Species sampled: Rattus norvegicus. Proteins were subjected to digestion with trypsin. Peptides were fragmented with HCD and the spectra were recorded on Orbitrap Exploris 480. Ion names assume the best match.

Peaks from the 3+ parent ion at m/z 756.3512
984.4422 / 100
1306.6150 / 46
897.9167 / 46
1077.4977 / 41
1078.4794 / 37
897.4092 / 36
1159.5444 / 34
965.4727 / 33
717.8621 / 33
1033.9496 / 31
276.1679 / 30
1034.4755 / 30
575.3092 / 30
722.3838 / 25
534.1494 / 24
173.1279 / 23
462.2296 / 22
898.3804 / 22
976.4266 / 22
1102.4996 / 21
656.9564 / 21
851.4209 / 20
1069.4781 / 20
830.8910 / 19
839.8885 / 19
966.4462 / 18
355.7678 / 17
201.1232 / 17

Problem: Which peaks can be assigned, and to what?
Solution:
276.17 y2 +TR
462.23 y4 +GE
575.31 y5 +I
722.38 y6 +F
851.42 y7 +E
965.47 y8 +N
1159.54 y10 +GH
1306.62 y11 +F
717.86 y12^2 +K
839.89 y14^2 +ED
897.41 y15^2 +D
984.44 y16^2 +C[Propionamide]
1033.95 y17^2 +V
1077.50 y18^2 +S
201.12 b2 +IS
830.89 y14-18^2
173.13 a2
534.15 C[Propionamide]DED internal
897.92 y15^2 iso1

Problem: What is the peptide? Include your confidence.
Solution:
1. ISVC[Propionamide]DEDKFGHNEFIGETR, probability 0.90